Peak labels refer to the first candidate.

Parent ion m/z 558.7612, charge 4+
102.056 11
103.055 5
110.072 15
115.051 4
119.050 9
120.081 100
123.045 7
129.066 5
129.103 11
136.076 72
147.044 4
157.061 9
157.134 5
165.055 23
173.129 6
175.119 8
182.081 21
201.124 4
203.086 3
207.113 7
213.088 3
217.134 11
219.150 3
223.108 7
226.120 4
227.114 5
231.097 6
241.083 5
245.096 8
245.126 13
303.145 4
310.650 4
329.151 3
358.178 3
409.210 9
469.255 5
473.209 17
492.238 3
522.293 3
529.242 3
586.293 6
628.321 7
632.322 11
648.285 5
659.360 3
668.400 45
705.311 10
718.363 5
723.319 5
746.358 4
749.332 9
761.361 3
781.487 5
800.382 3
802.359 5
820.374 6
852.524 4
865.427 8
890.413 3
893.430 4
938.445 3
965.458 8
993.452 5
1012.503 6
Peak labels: y1+ 182.08; y2+ 329.15; b5+ 529.24; b2-H2O+ 241.08; b6-H2O+ 648.29; b7-H2O+ 749.33; b9-H2O+ 993.45; a1+ 102.06; a2+ 231.10; int. GG 115.05; int. PF-CO 217.13; int. PQ 226.12; int. PF 245.13; imm. H 110.07; imm. F 120.08; imm. Y 136.08
Sequence: EEGGRHTPFFSNYRPQFY
Confidence: 60%

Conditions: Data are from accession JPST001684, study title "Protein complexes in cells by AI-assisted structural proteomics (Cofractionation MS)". Sample species: Bacillus subtilis subsp. subtilis str. 168. Experimental condition: strain: 168. The proteins had been digested by trypsin. Spectra from Q Exactive.